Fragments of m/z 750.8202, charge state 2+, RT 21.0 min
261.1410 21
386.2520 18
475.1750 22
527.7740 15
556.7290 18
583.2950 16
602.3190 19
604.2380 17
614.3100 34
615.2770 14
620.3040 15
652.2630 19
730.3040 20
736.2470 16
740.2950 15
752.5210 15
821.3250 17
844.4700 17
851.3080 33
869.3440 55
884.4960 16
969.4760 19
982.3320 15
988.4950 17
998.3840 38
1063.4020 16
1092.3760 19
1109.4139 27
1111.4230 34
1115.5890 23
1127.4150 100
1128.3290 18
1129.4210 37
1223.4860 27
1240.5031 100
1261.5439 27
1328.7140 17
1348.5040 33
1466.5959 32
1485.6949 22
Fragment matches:
261.1410  y2
740.2950  b6
869.3440  b7
998.3840  b8
1127.4150  b9
1240.5031  b10
614.3100  y5-H2O
851.3080  b7-H2O
1109.4139  b9-H2O
1223.4860  b10-NH3
Best match: YLDNM[+15.9949]SEEEILE, probability 70%
Measured neutral mass: 1499.626 Da

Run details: Digestion protease: trypsin. Measured on timsTOF Pro.